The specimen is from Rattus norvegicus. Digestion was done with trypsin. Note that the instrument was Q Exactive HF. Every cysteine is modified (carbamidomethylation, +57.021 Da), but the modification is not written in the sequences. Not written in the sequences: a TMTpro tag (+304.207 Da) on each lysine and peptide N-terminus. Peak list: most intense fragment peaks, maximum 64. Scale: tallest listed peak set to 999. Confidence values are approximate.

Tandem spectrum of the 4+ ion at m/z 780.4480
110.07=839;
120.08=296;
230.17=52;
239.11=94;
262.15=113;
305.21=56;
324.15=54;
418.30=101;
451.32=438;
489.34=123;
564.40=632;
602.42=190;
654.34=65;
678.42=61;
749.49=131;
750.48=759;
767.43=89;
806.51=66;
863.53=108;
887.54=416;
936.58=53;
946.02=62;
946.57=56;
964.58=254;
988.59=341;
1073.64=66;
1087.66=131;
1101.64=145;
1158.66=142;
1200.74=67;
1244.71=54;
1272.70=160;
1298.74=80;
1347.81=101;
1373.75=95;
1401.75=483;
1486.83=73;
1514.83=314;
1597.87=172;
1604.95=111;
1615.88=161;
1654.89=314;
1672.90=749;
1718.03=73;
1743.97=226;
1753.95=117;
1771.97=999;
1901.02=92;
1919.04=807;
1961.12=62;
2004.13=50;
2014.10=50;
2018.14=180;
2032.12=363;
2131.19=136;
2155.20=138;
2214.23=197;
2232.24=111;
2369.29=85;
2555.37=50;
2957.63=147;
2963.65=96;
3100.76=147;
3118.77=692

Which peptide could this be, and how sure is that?
IAIFGGTHGNELTGVFLVTHWLK (99%)

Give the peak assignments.
1771.97 (b15), 110.07 (immonium H), 1919.04 (b16), 750.48 (y3), 1672.90 (b14), 3118.77 (p), 564.40 (y2), 1401.75 (b11), 451.32 (y1), 887.54 (y4), 2032.12 (b17), 988.59 (y5), 1514.83 (b12), 1654.89 (b14-H2O), 120.08 (immonium F), 964.58 (b7), 1743.97 (a15), 2214.23 (b19-H2O), 602.42 (b3), 2018.14 (y15), 1597.87 (b13-H2O), 1615.88 (b13), 1272.70 (b10), 1101.64 (b8), 1158.66 (b9), 2155.20 (y16), 2131.19 (b18), 749.49 (b4), 1087.66 (y6), 489.34 (b2), 1753.95 (b15-H2O), 2232.24 (b19), 1604.95 (y11), 863.53 (b6), 418.30 (b1), 1347.81 (y8), 1373.75 (a11), 239.11 (internal-TH), 1901.02 (b16-H2O), 2369.29 (b20), 1486.83 (a12), 1718.03 (y12), 1200.74 (y7), 1073.64 (a8), 806.51 (b5), 1961.12 (y14), 946.57 (b7-H2O), 305.21 (whole tag), 1244.71 (a10), 324.15 (internal-HW), 936.58 (a7), 2555.37 (b21), 2014.10 (b17-H2O), 2004.13 (a17)

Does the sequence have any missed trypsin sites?
Missed sites: 0.

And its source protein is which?
Aspartoacylase (Aspa, Q9R1T5), residues 13 to 35.

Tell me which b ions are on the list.
b1, b2, b3, b4, b5, b6, b7, b8, b9, b10, b11, b12, b13, b14, b15, b16, b17, b18, b19, b20 and b21.